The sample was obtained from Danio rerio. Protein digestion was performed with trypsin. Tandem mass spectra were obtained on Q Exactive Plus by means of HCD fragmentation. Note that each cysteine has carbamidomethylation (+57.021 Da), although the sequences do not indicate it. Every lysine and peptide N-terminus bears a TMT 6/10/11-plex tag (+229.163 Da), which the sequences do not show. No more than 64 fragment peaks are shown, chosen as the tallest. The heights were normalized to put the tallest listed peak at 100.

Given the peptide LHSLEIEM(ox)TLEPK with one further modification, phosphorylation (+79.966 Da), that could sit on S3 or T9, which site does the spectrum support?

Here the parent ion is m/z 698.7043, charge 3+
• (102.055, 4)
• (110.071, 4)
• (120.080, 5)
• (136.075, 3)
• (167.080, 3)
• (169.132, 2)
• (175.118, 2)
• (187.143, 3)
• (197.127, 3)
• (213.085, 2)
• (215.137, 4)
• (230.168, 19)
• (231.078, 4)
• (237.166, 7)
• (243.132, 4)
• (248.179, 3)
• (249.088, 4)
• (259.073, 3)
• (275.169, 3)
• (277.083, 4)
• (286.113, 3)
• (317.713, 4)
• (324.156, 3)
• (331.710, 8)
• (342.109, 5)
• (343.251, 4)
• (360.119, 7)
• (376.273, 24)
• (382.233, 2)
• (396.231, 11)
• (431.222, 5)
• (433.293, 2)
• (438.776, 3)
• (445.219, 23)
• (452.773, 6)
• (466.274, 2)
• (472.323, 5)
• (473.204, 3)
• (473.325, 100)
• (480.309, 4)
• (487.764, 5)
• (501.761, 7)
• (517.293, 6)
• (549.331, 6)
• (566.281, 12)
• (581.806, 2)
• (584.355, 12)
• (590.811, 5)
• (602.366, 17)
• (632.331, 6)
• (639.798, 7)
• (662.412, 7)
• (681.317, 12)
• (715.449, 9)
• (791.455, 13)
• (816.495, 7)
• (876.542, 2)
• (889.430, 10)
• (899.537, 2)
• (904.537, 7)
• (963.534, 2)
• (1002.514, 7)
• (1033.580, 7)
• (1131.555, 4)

It sits on S3: LHS(ph)LEIEM(ox)TLEPK. The evidence from b5(2+) at 445.219, b7(2+) at 566.281 and b5 at 889.430 fits S3 and not T9.

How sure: 99%
Fragment ions: {"473.33": "y2", "376.27": "y1", "445.22": "b5(2+)", "230.17": "intact tag", "602.37": "y3", "791.46": "b5-H3PO4", "681.32": "b9-H2O(2+)", "584.36": "y3-H2O", "566.28": "b7(2+)", "396.23": "b5-H3PO4(2+)", "889.43": "b5", "715.45": "y4", "331.71": "b4-H3PO4(2+)", "904.54": "b6-H3PO4", "237.17": "y2(2+)", "816.50": "y5", "1033.58": "b7-H3PO4", "1002.51": "b6", "662.41": "b4-H3PO4", "639.80": "b8(2+)", "501.76": "b6(2+)", "549.33": "b3-H3PO4", "452.77": "b6-H3PO4(2+)", "517.29": "b7-H3PO4(2+)", "590.81": "b8-H3PO4(2+)", "231.08": "int. M(ox)T-H2O", "480.31": "b2", "110.07": "Imm-H", "243.13": "int. LE", "215.14": "int. TL", "102.06": "Imm-E", "249.09": "int. M(ox)T", "1131.56": "b7", "277.08": "int. EM(ox)", "343.25": "b1", "275.17": "b3-H3PO4(2+)", "324.16": "b3(2+)", "187.14": "int. TL-CO", "197.13": "int. TL-H2O", "259.07": "int. EM(ox)-H2O", "899.54": "y6-CH4SO", "963.53": "y6"}